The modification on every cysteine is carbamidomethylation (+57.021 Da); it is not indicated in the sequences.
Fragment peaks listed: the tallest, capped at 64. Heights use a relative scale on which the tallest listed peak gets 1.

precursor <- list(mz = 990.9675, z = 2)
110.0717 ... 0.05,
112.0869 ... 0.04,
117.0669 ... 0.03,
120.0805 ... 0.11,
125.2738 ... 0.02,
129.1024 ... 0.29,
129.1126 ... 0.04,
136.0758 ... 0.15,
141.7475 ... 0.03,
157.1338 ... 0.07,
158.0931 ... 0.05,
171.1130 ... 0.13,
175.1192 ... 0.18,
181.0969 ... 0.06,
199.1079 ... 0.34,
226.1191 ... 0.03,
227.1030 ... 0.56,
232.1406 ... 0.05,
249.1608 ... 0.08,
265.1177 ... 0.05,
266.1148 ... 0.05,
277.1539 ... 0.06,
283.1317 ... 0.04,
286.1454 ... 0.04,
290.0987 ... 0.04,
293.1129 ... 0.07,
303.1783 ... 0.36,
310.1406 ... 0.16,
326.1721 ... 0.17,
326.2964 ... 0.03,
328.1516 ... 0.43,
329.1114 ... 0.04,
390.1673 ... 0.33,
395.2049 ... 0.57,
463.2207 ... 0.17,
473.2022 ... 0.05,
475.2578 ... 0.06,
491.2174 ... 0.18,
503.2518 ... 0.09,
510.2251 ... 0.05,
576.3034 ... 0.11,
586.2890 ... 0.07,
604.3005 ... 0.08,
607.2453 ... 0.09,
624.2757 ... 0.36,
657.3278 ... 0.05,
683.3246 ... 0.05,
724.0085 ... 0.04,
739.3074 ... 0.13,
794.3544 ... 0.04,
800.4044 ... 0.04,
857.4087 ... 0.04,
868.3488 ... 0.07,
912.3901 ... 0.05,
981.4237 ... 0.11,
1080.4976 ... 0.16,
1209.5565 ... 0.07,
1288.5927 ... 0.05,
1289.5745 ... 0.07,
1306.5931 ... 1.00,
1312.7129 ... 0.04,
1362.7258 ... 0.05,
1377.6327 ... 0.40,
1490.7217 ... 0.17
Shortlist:
#1 TPEYLAPEVLEDNDYGR	99%
Elemental formula: C87H129N21O32
Cleavages seen: 15 of 16
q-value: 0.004
Measured neutral mass: 1979.920 Da
Specificity: one end was not made by the enzyme
Order not fixed by the main ion series: T1-P2
Annotation:
110.0717 ... 0.05 [unknown],
112.0869 ... 0.04 [immonium R-NH3],
117.0669 ... 0.03 [unknown],
120.0805 ... 0.11 [unknown],
125.2738 ... 0.02 [unknown],
129.1024 ... 0.29 [unknown],
129.1126 ... 0.04 [immonium R],
136.0758 ... 0.15 [immonium Y],
141.7475 ... 0.03 [unknown],
157.1338 ... 0.07 [unknown],
158.0931 ... 0.05 [y1-NH3],
171.1130 ... 0.13 [a2],
175.1192 ... 0.18 [y1],
181.0969 ... 0.06 [b2-H2O],
199.1079 ... 0.34 [b2],
226.1191 ... 0.03 [unknown],
227.1030 ... 0.56 [int PE],
232.1406 ... 0.05 [y2],
249.1608 ... 0.08 [int YL-CO],
265.1177 ... 0.05 [int EY-CO],
266.1148 ... 0.05 [unknown],
277.1539 ... 0.06 [int YL],
283.1317 ... 0.04 [unknown],
286.1454 ... 0.04 [unknown],
290.0987 ... 0.04 [unknown],
293.1129 ... 0.07 [int EY],
303.1783 ... 0.36 [unknown],
310.1406 ... 0.16 [b3-H2O],
326.1721 ... 0.17 [int PEV],
326.2964 ... 0.03 [unknown],
328.1516 ... 0.43 [b3],
329.1114 ... 0.04 [unknown],
390.1673 ... 0.33 [int PEY],
395.2049 ... 0.57 [y3],
463.2207 ... 0.17 [a4],
473.2022 ... 0.05 [b4-H2O],
475.2578 ... 0.06 [unknown],
491.2174 ... 0.18 [b4],
503.2518 ... 0.09 [int PEYL],
510.2251 ... 0.05 [y4],
576.3034 ... 0.11 [a5],
586.2890 ... 0.07 [b5-H2O],
604.3005 ... 0.08 [b5],
607.2453 ... 0.09 [y5-NH3],
624.2757 ... 0.36 [y5],
657.3278 ... 0.05 [b6-H2O],
683.3246 ... 0.05 [int PEVLED],
724.0085 ... 0.04 [unknown],
739.3074 ... 0.13 [y6],
794.3544 ... 0.04 [unknown],
800.4044 ... 0.04 [unknown],
857.4087 ... 0.04 [unknown],
868.3488 ... 0.07 [y7],
912.3901 ... 0.05 [unknown],
981.4237 ... 0.11 [y8],
1080.4976 ... 0.16 [y9],
1209.5565 ... 0.07 [y10],
1288.5927 ... 0.05 [y11-H2O],
1289.5745 ... 0.07 [y11-NH3],
1306.5931 ... 1.00 [y11],
1312.7129 ... 0.04 [unknown],
1362.7258 ... 0.05 [unknown],
1377.6327 ... 0.40 [y12],
1490.7217 ... 0.17 [y13]

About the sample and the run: Sampled organism(s): Homo sapiens. Proteins were subjected to digestion with trypsin. The mass spectrometer used was Orbitrap Fusion Lumos, with HCD as the fragmentation method.